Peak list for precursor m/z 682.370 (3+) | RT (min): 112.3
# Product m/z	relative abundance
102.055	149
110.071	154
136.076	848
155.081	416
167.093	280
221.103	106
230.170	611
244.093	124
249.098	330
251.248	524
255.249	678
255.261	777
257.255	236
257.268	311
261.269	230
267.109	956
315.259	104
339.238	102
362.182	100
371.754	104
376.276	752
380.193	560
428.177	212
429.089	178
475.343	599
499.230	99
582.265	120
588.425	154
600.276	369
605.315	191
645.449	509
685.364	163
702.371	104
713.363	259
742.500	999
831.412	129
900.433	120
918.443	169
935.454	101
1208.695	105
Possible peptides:
1. EHIYGLPSNEYPGLVK[TMT6plex] | secure
Mods: a TMT 6/10/11-plex tag on K16
Theoretical neutral mass: 2044.0832 Da
Bond coverage: 9 of 15
Species: Cyprinodon variegatus
Observed mass: 2044.088 Da
Fragment ions:
376.276 y1
475.343 y2
588.425 y3
645.449 y4
742.500 y5
371.754 y5^2
267.109 b2
380.193 b3
600.276 b5
713.363 b6
249.098 b2-H2O
362.182 b3-H2O
582.265 b5-H2O
102.055 a1
685.364 a6
155.081 int PG
244.093 int NE
428.177 int PSNE
110.071 immonium H
136.076 immonium Y
230.170 intact tag

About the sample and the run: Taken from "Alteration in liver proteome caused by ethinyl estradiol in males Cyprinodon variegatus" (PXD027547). Organism: Cyprinodon variegatus. Experimental condition: run type: fraction series; material: liver; sex: male; TMT mix: 5 ethinyl estradiol 100 ng/L pools and 5 solvent control (DMSO) pools; time: 7 days exposure. The digest was prepared with trypsin. Spectra from LTQ Orbitrap Elite.